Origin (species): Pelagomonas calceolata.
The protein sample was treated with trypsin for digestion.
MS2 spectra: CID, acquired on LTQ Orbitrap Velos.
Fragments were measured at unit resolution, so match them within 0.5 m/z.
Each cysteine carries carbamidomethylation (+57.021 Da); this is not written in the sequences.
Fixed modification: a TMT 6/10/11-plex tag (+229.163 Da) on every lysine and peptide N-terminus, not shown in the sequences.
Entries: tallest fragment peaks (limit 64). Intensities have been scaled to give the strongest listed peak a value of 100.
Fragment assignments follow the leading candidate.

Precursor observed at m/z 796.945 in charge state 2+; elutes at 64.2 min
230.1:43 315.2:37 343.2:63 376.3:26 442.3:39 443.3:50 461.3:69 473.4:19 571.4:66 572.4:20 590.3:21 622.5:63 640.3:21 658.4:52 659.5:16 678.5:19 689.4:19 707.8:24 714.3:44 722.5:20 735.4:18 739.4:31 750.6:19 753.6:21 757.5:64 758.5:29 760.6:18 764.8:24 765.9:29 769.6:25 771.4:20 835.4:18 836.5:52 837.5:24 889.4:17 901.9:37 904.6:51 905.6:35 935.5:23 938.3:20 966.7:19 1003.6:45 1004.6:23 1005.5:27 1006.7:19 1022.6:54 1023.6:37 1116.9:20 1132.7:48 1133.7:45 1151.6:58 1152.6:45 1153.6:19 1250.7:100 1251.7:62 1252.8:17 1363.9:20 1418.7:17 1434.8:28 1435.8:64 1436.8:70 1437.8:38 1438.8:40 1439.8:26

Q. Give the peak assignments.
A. y4 461.3, y5 +E 590.3, y6 +V 689.4, y7 +F 836.5, y8 +V 935.5, y9 +S 1022.6, y10 +E 1151.6, y11 +V 1250.7, b1 +L 343.2, b2 +V 442.3, b3 +E 571.4, b4 +S 658.4, b5 +V 757.5, b6 +F 904.6, b7 +V 1003.6, b8 +E 1132.7, b11 +SAQ 1418.7, y9-NH3 1005.5, b4-H2O 640.3, b5-H2O 739.4, a1 315.2, b3 iso1 572.4, b4 iso1 659.5, b5 iso1 758.5, y7 iso1 837.5, b6 iso1 905.6, y9-NH3 iso1 1006.7, y9 iso1 1023.6, y10 iso1 1152.6, y11 iso1 1251.7

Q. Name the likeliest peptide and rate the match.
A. LVESVFVESAQR
Match confidence: 99%
Other possibilities: none found

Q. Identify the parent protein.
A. Ras-related protein Rab-18 (PECAL_1P08520, A0A8J2S4D0), residues 162 to 173.

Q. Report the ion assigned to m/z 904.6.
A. The peak at m/z 904.6 is b6: the first 6 residues (LVESVF), charge 1+.